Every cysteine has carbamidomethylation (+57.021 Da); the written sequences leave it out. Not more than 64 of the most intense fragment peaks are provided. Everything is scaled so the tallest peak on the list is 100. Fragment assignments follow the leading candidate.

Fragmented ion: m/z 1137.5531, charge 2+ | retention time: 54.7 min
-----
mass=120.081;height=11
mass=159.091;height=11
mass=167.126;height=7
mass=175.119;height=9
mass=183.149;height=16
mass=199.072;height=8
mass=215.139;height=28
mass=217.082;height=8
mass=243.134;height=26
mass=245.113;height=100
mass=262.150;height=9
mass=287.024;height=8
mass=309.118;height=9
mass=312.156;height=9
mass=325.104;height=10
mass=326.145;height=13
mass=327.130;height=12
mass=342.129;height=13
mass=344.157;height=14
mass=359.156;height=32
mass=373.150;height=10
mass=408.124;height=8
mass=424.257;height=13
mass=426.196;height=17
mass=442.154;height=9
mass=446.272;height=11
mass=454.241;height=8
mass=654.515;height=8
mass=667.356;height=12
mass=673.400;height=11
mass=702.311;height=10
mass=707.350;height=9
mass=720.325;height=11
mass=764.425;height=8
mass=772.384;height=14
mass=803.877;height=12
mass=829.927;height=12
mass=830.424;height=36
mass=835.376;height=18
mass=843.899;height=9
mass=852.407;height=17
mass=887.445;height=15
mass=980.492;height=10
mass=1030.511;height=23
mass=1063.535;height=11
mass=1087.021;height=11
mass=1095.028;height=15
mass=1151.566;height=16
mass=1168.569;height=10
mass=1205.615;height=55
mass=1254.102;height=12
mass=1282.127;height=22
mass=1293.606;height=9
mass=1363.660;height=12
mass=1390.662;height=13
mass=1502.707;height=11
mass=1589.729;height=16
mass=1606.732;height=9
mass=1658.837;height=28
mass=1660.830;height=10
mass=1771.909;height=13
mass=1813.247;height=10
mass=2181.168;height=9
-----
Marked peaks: y2 245.113, y3 359.156, y13 1502.707, b3 344.157, b7 772.384, b9 1063.535, b12 1363.660, b14 1606.732, b14++ 803.877, b15++ 852.407, y3-NH3 342.129, b2-NH3 199.072, b3-H2O 326.145, b3-NH3 327.130, b4-NH3 426.196, b14-NH3 1589.729, b15-NH3++ 843.899, int. PLVN 424.257, int. WGPL 454.241, immonium W 159.091
Best hit: QSQVSELKYEGNWGPLVNPE
Probability: 90%
Other candidates: none
Precursor mass error: -2.1 ppm
Cleavages seen: 8 of 19
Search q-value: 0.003
Protein's organism: Glycine max
Neutral mass: 2273.092 Da

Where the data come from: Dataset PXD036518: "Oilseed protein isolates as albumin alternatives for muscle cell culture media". Conditions of this sample: organism: Glycine max; material: soybean protein isolate; extract: alkaline extraction, acid precipitation, soluble at pH 7.2, ultrafiltration 3 kDa. The sample was digested using trypsin. These are HCD spectra acquired on Orbitrap Exploris 480.